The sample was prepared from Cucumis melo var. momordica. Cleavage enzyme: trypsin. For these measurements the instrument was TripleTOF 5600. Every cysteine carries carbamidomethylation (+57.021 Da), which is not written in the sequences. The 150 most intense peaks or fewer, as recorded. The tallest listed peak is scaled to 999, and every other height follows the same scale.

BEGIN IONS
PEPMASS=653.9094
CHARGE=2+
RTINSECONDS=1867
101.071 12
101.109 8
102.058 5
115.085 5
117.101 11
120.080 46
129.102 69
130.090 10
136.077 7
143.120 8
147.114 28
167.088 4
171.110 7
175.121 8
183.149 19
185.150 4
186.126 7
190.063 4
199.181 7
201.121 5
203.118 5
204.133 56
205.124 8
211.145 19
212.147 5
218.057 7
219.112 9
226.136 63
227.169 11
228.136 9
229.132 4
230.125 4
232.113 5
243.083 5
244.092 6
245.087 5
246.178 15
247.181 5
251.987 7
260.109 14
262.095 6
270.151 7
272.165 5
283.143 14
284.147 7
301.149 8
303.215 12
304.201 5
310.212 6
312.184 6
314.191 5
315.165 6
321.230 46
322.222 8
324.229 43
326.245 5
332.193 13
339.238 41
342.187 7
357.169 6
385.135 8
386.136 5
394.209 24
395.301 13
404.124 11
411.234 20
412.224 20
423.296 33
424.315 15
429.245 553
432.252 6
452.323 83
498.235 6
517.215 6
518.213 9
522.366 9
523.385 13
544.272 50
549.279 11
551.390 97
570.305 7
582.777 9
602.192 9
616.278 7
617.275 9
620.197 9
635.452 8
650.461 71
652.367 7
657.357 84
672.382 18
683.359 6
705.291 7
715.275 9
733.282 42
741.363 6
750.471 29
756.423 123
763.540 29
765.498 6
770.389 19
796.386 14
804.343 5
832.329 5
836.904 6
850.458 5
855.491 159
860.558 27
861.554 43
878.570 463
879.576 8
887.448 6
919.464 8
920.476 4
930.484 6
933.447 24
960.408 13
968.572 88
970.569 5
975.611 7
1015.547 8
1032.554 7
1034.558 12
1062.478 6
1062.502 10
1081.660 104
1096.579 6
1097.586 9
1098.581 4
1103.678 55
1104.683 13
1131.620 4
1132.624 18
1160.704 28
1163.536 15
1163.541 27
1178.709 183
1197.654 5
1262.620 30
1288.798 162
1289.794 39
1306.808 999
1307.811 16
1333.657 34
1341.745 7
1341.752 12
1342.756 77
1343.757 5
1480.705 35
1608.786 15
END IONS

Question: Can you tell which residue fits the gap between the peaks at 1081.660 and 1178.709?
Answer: Spacing 97.049 -> proline (P), residue mass 97.053.

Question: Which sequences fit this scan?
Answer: {"KPLLVVLDPQGK": "very strong"}

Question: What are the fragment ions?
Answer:
mz,ion
1306.808,p
429.245,y(4)
878.570,b(8)
1178.709,y(11)
855.491,y(8)
756.423,y(7)
1081.660,y(10)
551.390,b(5)
968.572,y(9)
657.357,y(6)
452.323,b(4)
650.461,b(6)
129.102,y(1)-H2O
204.133,y(2)
1103.678,b(10)
544.272,y(5)
321.230,b(3)-H2O
324.229,PLL internal
339.238,b(3)
423.296,PLLV internal
763.540,b(7)
1160.704,b(11)
147.114,y(1)
860.558,b(8)-H2O
411.234,y(4)-H2O
183.149,PL-CO internal
211.145,PL internal
1307.811,p M+1
1104.683,b(10) M+1
332.193,y(3)
101.071,imm(Q)
522.366,PLLVV internal
635.452,PLLVVL internal
101.109,a(1)
879.576,b(8) M+1
315.165,y(3)-NH3
212.147,PL internal M+1
326.245,LLV internal

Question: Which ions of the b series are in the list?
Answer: b3, b4, b5, b6, b7, b8, b10 and b11.

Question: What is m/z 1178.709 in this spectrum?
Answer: Identity of m/z 1178.709: y(11) - the last 11 residues (PLLVVLDPQGK), charge 1+.

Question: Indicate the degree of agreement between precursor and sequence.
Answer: Theoretical m/z = 653.9083, thus error = +1.7 ppm.

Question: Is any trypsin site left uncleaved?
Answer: None.